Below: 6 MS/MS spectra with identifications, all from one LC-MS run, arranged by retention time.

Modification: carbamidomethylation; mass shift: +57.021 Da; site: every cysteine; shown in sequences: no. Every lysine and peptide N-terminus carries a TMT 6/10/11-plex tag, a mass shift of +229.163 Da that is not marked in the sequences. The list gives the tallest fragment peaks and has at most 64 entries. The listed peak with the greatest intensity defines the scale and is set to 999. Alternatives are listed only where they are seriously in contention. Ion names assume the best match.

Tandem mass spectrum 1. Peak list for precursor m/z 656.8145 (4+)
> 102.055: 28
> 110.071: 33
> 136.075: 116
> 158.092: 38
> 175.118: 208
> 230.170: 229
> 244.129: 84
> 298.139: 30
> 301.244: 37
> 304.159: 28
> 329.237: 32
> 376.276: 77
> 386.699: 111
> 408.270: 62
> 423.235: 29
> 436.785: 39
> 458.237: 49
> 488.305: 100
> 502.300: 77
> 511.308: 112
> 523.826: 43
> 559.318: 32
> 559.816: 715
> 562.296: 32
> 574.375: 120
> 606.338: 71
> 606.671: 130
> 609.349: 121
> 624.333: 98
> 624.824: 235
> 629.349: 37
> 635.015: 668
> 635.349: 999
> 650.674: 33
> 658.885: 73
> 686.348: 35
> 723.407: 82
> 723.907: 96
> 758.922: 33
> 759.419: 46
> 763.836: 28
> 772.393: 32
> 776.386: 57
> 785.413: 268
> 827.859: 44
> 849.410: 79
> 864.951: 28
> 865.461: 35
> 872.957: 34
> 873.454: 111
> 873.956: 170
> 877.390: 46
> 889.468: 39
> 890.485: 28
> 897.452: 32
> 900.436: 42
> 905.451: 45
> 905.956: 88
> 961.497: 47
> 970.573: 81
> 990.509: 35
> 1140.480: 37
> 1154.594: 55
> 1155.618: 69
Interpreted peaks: 102.055 is imm E | 110.071 is imm H | 136.075 is imm Y | 158.092 is y1-NH3 | 175.118 is y1 | 230.170 is cleaved tag | 386.699 is b5++ | 423.235 is y3 | 772.393 is b5 | 827.859 is y14++ | 877.390 is y15++
Assignment: HAGYNVVEMNASDDRSPETFR (confidence 0.90)
Theoretical neutral mass: 2623.2288 Da; Mass error: +0.0 ppm

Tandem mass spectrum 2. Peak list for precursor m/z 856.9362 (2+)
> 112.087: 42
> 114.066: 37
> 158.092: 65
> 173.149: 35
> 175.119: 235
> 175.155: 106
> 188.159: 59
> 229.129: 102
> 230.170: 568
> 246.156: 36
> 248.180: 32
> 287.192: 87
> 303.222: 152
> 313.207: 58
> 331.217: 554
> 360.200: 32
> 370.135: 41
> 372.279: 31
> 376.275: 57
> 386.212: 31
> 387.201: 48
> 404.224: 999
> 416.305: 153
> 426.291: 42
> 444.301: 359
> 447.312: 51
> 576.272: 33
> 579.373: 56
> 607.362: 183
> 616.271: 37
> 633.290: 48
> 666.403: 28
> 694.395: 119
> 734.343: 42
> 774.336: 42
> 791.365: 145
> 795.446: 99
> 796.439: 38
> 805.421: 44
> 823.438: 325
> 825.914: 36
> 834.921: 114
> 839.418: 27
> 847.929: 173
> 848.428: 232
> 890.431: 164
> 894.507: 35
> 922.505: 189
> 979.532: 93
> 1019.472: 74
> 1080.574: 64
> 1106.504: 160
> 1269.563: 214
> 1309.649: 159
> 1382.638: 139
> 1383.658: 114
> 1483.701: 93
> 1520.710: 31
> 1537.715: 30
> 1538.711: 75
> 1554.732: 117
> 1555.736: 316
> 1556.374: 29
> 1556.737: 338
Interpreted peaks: 112.087 is imm R-NH3 | 158.092 is y1-NH3 | 175.119 is y1 | 229.129 is y2-NH3 | 230.170 is cleaved tag | 246.156 is y2 | 303.222 is a1 | 331.217 is b1 | 386.212 is y4-H2O | 387.201 is y4-NH3 | 404.224 is y4 | 416.305 is a2 | 426.291 is b2-H2O | 444.301 is b2 | 576.272 is y6 | 579.373 is a3 | 607.362 is b3 | 616.271 is y7-NH3 | 633.290 is y7 | 666.403 is a4 | 694.395 is b4 | 734.343 is y8 | 774.336 is y9-NH3 | 791.365 is y9 | 795.446 is a5 | 805.421 is b5-H2O | 823.438 is b5 | 847.929 is p-H2O++ | 848.428 is p-NH3++ | 890.431 is y10 | 894.507 is a6 | 922.505 is b6 | 979.532 is b7 | 1019.472 is y11 | 1080.574 is b8 | 1106.504 is y12 | 1269.563 is y13 | 1309.649 is b11
Assignment: TIYSEVGTGGDGTAR (confidence 0.99)
Theoretical neutral mass: 1711.8580 Da; Mass error: -0.1 ppm; Protein match: SLAM family member 8 (SLAMF8, A0A8V1AHW0); Position in protein: 340-354

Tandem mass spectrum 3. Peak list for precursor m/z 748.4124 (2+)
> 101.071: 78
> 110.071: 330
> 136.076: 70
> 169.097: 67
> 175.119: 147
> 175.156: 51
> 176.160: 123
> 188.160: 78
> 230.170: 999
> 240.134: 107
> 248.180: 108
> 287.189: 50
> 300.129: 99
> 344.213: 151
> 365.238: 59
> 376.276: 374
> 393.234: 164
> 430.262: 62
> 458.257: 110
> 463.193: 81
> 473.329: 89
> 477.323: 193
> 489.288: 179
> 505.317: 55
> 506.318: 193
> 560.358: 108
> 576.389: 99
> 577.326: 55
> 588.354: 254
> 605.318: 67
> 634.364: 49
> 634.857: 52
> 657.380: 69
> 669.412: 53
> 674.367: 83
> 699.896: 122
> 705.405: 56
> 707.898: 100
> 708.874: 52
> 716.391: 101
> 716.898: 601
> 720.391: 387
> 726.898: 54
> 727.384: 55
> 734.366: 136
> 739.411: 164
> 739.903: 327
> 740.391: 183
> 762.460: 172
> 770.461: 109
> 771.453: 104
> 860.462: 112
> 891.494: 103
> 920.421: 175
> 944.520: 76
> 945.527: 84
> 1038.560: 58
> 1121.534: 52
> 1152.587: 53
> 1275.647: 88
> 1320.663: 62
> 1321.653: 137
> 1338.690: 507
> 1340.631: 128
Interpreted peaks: 230.170 is cleaved tag | 344.213 is b1 | 376.276 is y1 | 430.262 is a2 | 458.257 is b2 | 477.323 is y2 | 577.326 is a3 | 605.318 is b3 | 734.366 is b4 | 739.411 is p-H2O++ | 739.903 is p-NH3++ | 762.460 is y5 | 891.494 is y6 | 1038.560 is y7 | 1152.587 is y8
Assignment: NNFEGDLTK (confidence 0.99)
Theoretical neutral mass: 1494.8084 Da; Mass error: +1.2 ppm; Protein match: Protein disulfide-isomerase (P4HB, P09102); Position in protein: 219-227

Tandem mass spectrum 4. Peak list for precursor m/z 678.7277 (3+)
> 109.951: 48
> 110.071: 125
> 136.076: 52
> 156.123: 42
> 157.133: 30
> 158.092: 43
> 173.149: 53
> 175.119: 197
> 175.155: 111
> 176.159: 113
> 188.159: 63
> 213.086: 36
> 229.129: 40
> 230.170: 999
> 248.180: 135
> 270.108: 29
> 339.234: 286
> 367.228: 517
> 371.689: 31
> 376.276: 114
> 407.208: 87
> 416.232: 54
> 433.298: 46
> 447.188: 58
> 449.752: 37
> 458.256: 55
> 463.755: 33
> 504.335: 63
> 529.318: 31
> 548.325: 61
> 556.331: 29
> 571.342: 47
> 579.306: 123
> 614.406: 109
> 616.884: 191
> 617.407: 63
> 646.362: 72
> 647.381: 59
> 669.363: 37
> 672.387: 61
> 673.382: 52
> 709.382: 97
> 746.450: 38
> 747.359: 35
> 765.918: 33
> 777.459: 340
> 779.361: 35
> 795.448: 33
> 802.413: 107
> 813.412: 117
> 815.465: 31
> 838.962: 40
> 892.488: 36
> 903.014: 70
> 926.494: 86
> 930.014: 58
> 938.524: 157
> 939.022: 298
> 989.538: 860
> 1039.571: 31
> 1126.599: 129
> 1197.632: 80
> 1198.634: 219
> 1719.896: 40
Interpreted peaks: 230.170 is cleaved tag | 376.276 is y1 | 416.232 is b2 | 504.335 is y2 | 529.318 is b3 | 571.342 is b7-H2O++ | 616.884 is y6++ | 709.382 is b9++ | 746.450 is y4 | 765.918 is b10++ | 802.413 is b6
Assignment: GELASDKEEIQK (confidence 0.90)
Theoretical neutral mass: 2033.1613 Da; Mass error: -0.0 ppm; Protein match: Dystonin (DST, A0A8V0XCG5); Position in protein: 4279-4290

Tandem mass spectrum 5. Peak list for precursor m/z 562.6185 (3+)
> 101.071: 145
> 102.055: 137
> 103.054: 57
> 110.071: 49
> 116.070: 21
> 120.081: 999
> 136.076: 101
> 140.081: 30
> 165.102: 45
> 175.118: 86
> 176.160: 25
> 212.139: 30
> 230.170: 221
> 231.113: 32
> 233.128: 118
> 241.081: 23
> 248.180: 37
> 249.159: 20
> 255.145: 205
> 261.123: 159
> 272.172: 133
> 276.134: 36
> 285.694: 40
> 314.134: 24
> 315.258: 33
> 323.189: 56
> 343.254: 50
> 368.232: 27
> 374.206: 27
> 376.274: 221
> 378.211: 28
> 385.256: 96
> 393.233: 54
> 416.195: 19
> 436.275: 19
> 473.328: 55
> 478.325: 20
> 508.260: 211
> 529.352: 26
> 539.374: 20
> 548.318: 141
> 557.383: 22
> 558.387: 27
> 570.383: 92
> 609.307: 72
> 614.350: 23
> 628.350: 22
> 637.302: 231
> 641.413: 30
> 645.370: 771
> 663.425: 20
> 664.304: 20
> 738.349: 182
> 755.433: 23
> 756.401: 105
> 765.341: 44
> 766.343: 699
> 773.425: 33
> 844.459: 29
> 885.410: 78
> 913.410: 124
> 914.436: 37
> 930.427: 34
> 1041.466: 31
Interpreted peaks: 101.071 is imm Q | 102.055 is imm E | 120.081 is imm F | 136.076 is imm Y | 175.118 is y1 | 230.170 is cleaved tag | 233.128 is int(PY-CO) | 255.145 is y2-NH3 | 261.123 is int(PY) | 272.172 is y2 | 276.134 is int(FQ) | 323.189 is y5++ | 368.232 is y3-NH3 | 374.206 is int(PYL) | 385.256 is y3 | 393.233 is b1 | 508.260 is b2 | 548.318 is y4 | 609.307 is a3 | 628.350 is y5-NH3 | 637.302 is b3 | 645.370 is y5 | 738.349 is a4 | 756.401 is y6-NH3 | 766.343 is b4 | 773.425 is y6 | 913.410 is b5 | 1041.466 is b6
Assignment: YDEEFQPYLPR (confidence 0.99)
Theoretical neutral mass: 1684.8300 Da; Mass error: +2.2 ppm; Protein match: Exportin-2 (CSE1L, A0A8V0ZVB3); Position in protein: 299-309

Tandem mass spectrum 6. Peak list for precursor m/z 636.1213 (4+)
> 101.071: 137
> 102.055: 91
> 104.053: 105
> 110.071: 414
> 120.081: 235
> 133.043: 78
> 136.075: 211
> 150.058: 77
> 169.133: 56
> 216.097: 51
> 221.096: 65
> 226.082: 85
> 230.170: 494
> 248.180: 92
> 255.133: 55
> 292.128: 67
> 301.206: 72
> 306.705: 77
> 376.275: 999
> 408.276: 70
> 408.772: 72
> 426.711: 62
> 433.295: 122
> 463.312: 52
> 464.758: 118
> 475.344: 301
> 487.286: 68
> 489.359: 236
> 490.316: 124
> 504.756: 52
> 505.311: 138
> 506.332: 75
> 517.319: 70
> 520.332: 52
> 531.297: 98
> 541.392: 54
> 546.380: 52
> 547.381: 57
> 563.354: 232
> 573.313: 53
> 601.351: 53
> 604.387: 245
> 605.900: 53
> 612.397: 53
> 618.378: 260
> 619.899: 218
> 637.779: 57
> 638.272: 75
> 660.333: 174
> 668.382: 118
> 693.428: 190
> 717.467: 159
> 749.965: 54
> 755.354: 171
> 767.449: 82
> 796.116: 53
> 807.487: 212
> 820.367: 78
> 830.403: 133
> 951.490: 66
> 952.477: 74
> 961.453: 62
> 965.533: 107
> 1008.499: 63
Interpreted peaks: 110.071 is imm H | 120.081 is imm F | 230.170 is cleaved tag | 306.705 is y3++ | 376.275 is y1 | 408.276 is b3++ | 464.758 is y6++ | 475.344 is y2 | 506.332 is b5++ | 563.354 is b6++ | 612.397 is y3 | 619.899 is b7++ | 693.428 is b8++ | 749.965 is b9++ | 807.487 is b10++ | 965.533 is b13++
Assignment: DLKPVNIFLDSNDHVK (confidence 0.99)
Theoretical neutral mass: 2540.4571 Da; Mass error: -0.4 ppm; Protein match: eIF-2-alpha kinase GCN2 (EIF2AK4, A0A8V0ZWC7); Position in protein: 821-836

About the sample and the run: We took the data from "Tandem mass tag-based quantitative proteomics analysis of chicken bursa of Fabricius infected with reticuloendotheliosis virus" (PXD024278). Species: Gallus gallus. Bursa ground in liquid nitrogen, TCA/acetone precipitation, SDS lysis, trypsin digestion, TMT labelling and pooling, high-pH reversed-phase fractionation into 6 fractions; nanoLC (EASY-nLC 1000) Q Exactive Plus DDA. Sample details: strain: specific-pathogen-free chicken; material: bursa of Fabricius; fraction: 5. Protease used: trypsin. The spectra come from Q Exactive Plus, and fragmentation was by HCD.